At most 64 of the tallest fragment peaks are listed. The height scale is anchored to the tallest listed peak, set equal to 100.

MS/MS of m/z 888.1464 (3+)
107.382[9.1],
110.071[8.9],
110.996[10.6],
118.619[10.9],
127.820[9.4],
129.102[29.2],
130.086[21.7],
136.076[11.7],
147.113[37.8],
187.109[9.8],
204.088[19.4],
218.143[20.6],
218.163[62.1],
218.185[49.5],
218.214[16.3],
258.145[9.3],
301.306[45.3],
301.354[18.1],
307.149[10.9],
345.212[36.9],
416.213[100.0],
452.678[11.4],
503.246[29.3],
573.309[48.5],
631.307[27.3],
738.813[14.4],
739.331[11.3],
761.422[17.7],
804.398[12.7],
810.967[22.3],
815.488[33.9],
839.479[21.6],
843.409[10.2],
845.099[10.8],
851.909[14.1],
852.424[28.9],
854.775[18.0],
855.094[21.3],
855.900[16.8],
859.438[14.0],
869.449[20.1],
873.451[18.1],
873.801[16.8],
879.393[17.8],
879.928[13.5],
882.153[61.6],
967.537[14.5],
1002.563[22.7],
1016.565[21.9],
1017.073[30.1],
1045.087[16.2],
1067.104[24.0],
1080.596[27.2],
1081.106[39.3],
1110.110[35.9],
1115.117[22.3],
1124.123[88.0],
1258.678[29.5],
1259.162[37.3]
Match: LNLRSPGTPRGVSSVVGPSAVGASPGDK
Estimated probability: 0.90
Modified residues: none; Calculated mass: 2661.4198 Da; Matched intensity: 45%; Cleavages seen: 8 of 27; Source protein: DIS3-like exonuclease 2 (Dis3l2, Q8CI75); Taxon: Mus musculus; Observed mass: 2661.417 Da
Ion assignments:
107.382[9.1] [none],
110.071[8.9] [none],
110.996[10.6] [none],
118.619[10.9] [none],
127.820[9.4] [none],
129.102[29.2] [y1-H2O],
130.086[21.7] [y1-NH3],
136.076[11.7] [none],
147.113[37.8] [y1],
187.109[9.8] [none],
204.088[19.4] [none],
218.143[20.6] [none],
218.163[62.1] [none],
218.185[49.5] [none],
218.214[16.3] [none],
258.145[9.3] [internal SAV],
301.306[45.3] [none],
301.354[18.1] [none],
307.149[10.9] [y7-H2O(2+)],
345.212[36.9] [none],
416.213[100.0] [y4],
452.678[11.4] [none],
503.246[29.3] [y5],
573.309[48.5] [none],
631.307[27.3] [y7],
738.813[14.4] [none],
739.331[11.3] [none],
761.422[17.7] [b15(2+)],
804.398[12.7] [none],
810.967[22.3] [b16(2+)],
815.488[33.9] [none],
839.479[21.6] [b8],
843.409[10.2] [none],
845.099[10.8] [none],
851.909[14.1] [none],
852.424[28.9] [none],
854.775[18.0] [none],
855.094[21.3] [none],
855.900[16.8] [none],
859.438[14.0] [none],
869.449[20.1] [none],
873.451[18.1] [none],
873.801[16.8] [none],
879.393[17.8] [none],
879.928[13.5] [none],
882.153[61.6] [precursor-H2O(3+)],
967.537[14.5] [none],
1002.563[22.7] [none],
1016.565[21.9] [b21(2+)],
1017.073[30.1] [b21(2+) M+1],
1045.087[16.2] [b22(2+)],
1067.104[24.0] [none],
1080.596[27.2] [b23(2+)],
1081.106[39.3] [b23(2+) M+1],
1110.110[35.9] [none],
1115.117[22.3] [b24-H2O(2+)],
1124.123[88.0] [b24(2+)],
1258.678[29.5] [b27(2+)],
1259.162[37.3] [none]

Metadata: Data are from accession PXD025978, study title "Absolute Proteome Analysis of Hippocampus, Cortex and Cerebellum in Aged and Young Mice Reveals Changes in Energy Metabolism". This one is from Mus musculus. Recorded for this sample: strain: C57BL/10J; extract: SDS lysate, MED FASP LysC and trypsin digest. Proteolytic enzyme: trypsin. The instrument in this experiment was Q Exactive HF; ions were fragmented by HCD.